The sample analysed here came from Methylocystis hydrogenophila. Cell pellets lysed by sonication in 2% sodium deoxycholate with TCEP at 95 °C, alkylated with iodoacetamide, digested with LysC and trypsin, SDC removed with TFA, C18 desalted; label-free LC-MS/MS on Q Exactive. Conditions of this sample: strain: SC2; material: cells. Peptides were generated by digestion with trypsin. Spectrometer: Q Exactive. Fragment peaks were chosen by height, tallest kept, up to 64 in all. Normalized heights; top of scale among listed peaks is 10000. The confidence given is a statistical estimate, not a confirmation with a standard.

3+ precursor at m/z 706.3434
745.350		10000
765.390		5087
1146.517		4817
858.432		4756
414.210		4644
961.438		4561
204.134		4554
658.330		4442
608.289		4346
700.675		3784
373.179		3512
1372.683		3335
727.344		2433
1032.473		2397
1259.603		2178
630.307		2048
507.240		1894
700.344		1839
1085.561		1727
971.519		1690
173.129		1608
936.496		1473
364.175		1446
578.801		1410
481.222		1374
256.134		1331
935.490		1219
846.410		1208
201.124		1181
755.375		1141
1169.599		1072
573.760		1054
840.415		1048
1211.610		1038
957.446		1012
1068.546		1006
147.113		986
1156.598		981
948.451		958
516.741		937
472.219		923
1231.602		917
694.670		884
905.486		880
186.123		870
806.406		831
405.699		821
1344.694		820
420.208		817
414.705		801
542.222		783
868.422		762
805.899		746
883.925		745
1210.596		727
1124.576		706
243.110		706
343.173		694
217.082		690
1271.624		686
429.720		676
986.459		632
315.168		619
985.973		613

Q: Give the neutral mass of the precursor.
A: First m/z − 1.00728, then × 3: 2116.008 Da.

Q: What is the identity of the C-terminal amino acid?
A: The residue is lysine (K).

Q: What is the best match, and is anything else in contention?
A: RGEAPFSTDANLLHTSSEGK
How sure: firm, 99%

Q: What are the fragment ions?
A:
147.113	y1
204.134	y2
420.208	y4
507.240	y5
608.289	y6
858.432	y8
429.720	y8^2
971.519	y9
1085.561	y10
1156.598	y11
578.801	y11^2
1271.624	y12
343.173	b3
414.210	b4
256.134	b5^2
658.330	b6
846.410	b8
961.438	b9
481.222	b9^2
1032.473	b10
516.741	b10^2
1146.517	b11
573.760	b11^2
1259.603	b12
630.307	b12^2
1372.683	b13
755.375	b14^2
805.899	b15^2
957.446	b18^2
985.973	b19^2
186.123	y2-18
315.168	y3-18
840.415	y8-18
364.175	b7-18^2
414.705	b8-18^2
472.219	b9-18^2
883.925	b17-18^2
948.451	b18-18^2
1231.602	a12
1344.694	a13
700.344	prec-18^3
700.675	prec-17^3
217.082	internal-TD
806.406	b15^2+i

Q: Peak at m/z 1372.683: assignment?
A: Ion: b13. m/z: 1372.683. Corresponds to the first 13 residues (RGEAPFSTDANLL), charge 1+.

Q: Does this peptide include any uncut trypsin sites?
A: 1 found, after R1.

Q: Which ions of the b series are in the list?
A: b3, b4, b5, b6, b8, b9, b10, b11, b12, b13, b14, b15, b18 and b19.

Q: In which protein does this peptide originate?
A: Argininosuccinate synthase (argG, A0A9W6GXA2, Methylocystis echinoides), residues 179 to 198; number of other genes with the same peptide: 1.